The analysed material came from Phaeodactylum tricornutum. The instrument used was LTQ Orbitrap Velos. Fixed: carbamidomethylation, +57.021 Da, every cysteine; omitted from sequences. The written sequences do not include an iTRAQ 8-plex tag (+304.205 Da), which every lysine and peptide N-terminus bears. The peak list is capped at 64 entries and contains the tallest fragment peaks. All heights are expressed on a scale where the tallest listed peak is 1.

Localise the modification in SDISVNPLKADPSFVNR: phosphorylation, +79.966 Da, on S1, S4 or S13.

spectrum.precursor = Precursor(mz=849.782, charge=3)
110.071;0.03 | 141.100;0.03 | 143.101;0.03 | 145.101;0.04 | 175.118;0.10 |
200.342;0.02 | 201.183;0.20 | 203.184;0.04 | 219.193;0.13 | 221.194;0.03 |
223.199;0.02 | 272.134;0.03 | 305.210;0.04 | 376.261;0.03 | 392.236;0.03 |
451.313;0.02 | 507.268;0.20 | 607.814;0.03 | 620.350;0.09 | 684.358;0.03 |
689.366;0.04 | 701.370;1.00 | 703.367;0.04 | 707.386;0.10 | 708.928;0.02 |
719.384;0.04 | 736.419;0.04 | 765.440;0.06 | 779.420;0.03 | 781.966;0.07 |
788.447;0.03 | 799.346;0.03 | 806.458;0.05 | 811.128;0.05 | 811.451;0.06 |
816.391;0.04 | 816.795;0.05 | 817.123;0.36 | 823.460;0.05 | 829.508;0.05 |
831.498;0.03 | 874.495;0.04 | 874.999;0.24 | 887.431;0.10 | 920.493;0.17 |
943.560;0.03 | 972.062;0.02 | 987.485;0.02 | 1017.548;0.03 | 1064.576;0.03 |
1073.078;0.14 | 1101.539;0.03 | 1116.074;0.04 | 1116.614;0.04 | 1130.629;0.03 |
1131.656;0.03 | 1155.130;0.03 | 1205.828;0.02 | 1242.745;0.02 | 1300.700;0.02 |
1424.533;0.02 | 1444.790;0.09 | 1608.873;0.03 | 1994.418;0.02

Compatible with b(4) at 707.386, b(11)^2+ at 874.999 and b(6) at 920.493: S13. Not compatible: S4. On the basis of b(2) at 507.268, b(11)^2+ at 874.999 and b(6) at 920.493, the site that fits is S13, not S1. Modified at S13: SDISVNPLKADPS(+79.97)FVNR.

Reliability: 99%
Peak labels: y(6)-98 (701.370); p-98^3+ (817.123); b(11)^2+ (874.999); b(2) (507.268); b(6) (920.493); b(4) (707.386); y(8)-98 (887.431); y(1) (175.118); b(3) (620.350); b(9)^2+ (781.966); y(11)-98^2+ (765.440); internal PLKAD (829.508); b(5) (806.458); b(4)-18 (689.366); y(7)-98 (816.391); cleaved tag (305.210); y(2)-17 (272.134); b(8) (1130.629); b(5)-18 (788.447); b(7) (1017.548); y(6) (799.346)